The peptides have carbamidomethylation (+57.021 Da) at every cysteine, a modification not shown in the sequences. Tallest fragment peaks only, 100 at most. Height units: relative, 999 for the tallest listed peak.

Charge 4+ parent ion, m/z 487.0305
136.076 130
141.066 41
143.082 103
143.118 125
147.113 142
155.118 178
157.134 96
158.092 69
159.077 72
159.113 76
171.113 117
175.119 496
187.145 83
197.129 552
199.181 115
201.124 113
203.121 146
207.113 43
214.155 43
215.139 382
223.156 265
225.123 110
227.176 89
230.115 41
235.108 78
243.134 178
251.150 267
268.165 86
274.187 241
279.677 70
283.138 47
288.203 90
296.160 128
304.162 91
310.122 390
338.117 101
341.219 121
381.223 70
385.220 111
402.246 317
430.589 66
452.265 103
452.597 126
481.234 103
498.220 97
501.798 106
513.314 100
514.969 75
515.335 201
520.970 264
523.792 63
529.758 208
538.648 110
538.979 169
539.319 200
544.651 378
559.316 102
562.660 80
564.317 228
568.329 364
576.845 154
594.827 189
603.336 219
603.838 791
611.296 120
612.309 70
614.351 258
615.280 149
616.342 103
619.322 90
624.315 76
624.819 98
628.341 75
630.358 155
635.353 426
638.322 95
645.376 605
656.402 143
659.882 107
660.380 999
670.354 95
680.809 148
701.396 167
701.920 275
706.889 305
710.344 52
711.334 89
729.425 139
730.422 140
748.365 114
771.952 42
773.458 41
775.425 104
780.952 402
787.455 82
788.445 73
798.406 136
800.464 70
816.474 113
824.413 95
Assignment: ELAAGTIHRPVVADLQVR
Confidence: 0.99
Other possibilities: none close
Calculated mass: 1944.0905 Da
Error: +1.2 ppm
Explained intensity: 38%
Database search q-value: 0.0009
Observed mass: 1944.093 Da
Peak labels: 645.376: y(11)^2; 175.119: y(1); 780.952: y(14)^2; 215.139: a(2); 544.651: y(15)^3; 568.329: y(16)^3; 402.246: y(3); 706.889: b(14)-H2O^2; 701.920: y(12)^2; 520.970: y(14)^3; 614.351: b(12)-NH3^2; 274.187: y(2); 564.317: b(11)-H2O^2; 515.335: y(4); 243.134: b(2); 701.396: y(6); 630.358: y(5); 576.845: y(10)^2; 296.160: b(3)-H2O; 341.219: internal LQV; 816.474: y(15)^2; 385.220: y(3)-NH3; 225.123: b(2)-H2O; 800.464: y(7); 158.092: y(1)-NH3; 430.589: y(11)^3; 523.792: b(10)^2; 771.952: y(14)-H2O^2; 230.115: internal AGT

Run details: Experimental condition: organism: Synechococcus; treatment: cyanophage infection. Protein cleavage by trypsin. Acquisition details: instrument Q Exactive, fragmentation HCD.